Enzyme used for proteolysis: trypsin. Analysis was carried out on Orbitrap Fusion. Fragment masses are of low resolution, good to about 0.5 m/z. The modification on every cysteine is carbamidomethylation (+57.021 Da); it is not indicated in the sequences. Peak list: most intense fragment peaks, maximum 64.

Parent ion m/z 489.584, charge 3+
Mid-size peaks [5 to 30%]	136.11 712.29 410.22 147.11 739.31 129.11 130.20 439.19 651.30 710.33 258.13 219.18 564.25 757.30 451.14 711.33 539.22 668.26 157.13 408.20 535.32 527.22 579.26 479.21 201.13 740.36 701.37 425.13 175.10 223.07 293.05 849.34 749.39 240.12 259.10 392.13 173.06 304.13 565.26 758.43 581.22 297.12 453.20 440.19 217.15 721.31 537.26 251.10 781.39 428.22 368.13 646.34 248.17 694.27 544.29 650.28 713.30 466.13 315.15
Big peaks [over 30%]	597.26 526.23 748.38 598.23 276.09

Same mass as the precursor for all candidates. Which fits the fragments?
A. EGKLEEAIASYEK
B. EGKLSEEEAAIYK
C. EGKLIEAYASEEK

A.

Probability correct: 0.99
Ions assigned: y5+ 597.26 | y4+ 526.23 | y5+ 13C 598.23 | y2+ 276.09 | Y immonium 136.11 | b4-H2O+ 410.22 | y1+ 147.11 | b7-H2O+ 739.31 | y1-H2O+ 129.11 | y3+ 439.19 | y6+ 710.33 | y2-H2O+ 258.13 | b7+ 757.30 | b5-H2O+ 539.22 | b6-H2O+ 668.26 | y4+ 13C 527.22 | y5-H2O+ 579.26 | b7-H2O+ 13C 740.36 | b7+ 13C 758.43 | b3-H2O+ 297.12 | y3+ 13C 440.19 | y7+ 781.39 | b4+ 428.22 | b3+ 315.15